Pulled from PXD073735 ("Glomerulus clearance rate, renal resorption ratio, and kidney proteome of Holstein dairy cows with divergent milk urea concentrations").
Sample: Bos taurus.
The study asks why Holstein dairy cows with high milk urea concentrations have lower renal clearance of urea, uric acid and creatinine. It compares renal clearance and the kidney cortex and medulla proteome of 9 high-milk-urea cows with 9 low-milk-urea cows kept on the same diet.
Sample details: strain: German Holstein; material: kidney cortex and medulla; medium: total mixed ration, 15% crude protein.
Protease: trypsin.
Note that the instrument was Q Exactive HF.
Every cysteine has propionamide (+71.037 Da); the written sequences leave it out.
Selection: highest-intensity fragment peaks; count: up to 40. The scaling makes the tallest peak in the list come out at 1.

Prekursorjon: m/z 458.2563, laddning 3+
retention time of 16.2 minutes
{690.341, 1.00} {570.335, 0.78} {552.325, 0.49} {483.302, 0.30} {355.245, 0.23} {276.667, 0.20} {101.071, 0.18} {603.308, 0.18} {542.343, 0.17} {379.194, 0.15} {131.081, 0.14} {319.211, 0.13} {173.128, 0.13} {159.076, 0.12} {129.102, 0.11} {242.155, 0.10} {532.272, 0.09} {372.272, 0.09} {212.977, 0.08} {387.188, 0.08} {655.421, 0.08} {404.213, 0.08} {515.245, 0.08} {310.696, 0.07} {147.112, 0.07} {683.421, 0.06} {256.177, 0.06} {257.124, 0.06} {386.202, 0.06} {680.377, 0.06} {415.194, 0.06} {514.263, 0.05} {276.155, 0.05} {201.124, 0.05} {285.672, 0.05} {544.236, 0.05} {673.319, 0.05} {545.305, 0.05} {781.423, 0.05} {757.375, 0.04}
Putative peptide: RVVQSISAQQEK - 99%
Mods: none; Elemental formula: C57H101N19O20; Intensity explained: 87%; Bonds covered: 10 of 11; Protein match: ATP synthase peripheral stalk subunit b, mitochondrial (ATP5PB, P13619); Neutral mass: 1371.747 Da
Fragment annotation: Q immonium = 101.071 | y1-H2O = 129.102 | internal SA-CO = 131.081 | y1 = 147.112 | internal SA = 159.076 | internal SI-CO = 173.128 | internal SI = 201.124 | b4(2+) = 242.155 | b2 = 256.177 | internal QQ = 257.124 | y2 = 276.155 | b5-H2O(2+) = 276.667 | b5(2+) = 285.672 | b3 = 355.245 | y3-H2O = 386.202 | y3-NH3 = 387.188 | y3 = 404.213 | internal SAQQ = 415.194 | b4 = 483.302 | y4-H2O = 514.263 | y4-NH3 = 515.245 | y4 = 532.272 | a5 = 542.343 | b5-H2O = 552.325 | b5 = 570.335 | y5 = 603.308 | a6 = 655.421 | y6-NH3 = 673.319 | b6 = 683.421 | y6 = 690.341